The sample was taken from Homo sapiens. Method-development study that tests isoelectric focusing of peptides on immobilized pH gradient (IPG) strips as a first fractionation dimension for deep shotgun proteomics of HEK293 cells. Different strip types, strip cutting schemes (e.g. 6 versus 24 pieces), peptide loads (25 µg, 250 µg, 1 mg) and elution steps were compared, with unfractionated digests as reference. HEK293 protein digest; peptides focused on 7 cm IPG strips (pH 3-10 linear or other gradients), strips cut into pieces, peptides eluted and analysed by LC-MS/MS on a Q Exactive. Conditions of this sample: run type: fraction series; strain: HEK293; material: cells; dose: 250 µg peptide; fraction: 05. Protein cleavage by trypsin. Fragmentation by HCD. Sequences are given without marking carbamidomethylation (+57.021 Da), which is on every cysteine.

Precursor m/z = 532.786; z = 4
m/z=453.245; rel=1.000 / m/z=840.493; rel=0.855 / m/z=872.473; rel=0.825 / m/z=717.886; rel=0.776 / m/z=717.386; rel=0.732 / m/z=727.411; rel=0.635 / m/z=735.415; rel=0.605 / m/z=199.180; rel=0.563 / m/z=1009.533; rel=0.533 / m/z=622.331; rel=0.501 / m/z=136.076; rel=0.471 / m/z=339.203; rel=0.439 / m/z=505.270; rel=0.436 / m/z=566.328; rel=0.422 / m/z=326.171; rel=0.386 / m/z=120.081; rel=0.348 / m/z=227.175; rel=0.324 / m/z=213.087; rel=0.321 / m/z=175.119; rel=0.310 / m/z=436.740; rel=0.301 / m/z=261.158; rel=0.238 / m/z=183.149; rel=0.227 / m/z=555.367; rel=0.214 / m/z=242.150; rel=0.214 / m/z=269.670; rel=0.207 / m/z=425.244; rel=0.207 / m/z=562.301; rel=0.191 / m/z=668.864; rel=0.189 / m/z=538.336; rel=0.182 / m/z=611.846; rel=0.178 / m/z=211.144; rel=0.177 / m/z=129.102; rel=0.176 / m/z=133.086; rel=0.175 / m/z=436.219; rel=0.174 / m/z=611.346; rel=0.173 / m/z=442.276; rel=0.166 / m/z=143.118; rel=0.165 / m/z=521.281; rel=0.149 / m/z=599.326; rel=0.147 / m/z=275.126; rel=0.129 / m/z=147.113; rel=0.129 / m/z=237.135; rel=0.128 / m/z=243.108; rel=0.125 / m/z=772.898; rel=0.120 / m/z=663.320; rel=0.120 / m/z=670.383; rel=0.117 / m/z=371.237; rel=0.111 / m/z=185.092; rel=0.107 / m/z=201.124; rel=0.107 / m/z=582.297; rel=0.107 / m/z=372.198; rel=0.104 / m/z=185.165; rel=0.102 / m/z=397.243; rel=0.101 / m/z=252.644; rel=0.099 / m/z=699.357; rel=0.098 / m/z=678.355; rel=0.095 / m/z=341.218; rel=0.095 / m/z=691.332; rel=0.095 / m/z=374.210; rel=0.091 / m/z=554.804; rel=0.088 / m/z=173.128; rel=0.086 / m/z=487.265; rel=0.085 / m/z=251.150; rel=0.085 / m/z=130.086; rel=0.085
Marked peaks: 175.119 -> y1 +R, 374.210 -> y3 +QA, 521.281 -> y4 +F, 622.331 -> y5 +T, 735.415 -> y6 +L, 872.473 -> y7 +H, 436.740 -> y7^2, 1009.533 -> y8 +H, 505.270 -> y8^2, 554.804 -> y9^2 +V, 611.346 -> y10^2 +L, 668.864 -> y11^2 +D, 717.386 -> y12^2 +P, 211.144 -> b2 +PL, 339.203 -> b3 +Q, 453.245 -> b4 +N, 566.328 -> b5 +I, 772.898 -> y13-H2O^2, 436.219 -> b4-NH3, 183.149 -> a2, 538.336 -> a5, 185.092 -> int PD-CO, 213.087 -> int PD, 237.135 -> int VH, 242.150 -> int LQ, 243.108 -> int QN, 251.150 -> int HL, 275.126 -> int HH, 326.171 -> int PDL, 562.301 -> int PDLVH, 699.357 -> int PDLVHH, 120.081 -> immonium F, 611.846 -> y10^2+i, 717.886 -> y12^2+i
First choice: PLQNIEPDLVHHLTFQAR
Conf.: very strong
Formula: C96H150N28O27; Theoretical neutral mass: 2127.1225 Da; Explained intensity: 64%; Cleavages seen: 15 of 17; Protein: Intermembrane lipid transfer protein VPS13B (VPS13B, Q7Z7G8); Protein positions: 2882-2899; Protein's organism: Homo sapiens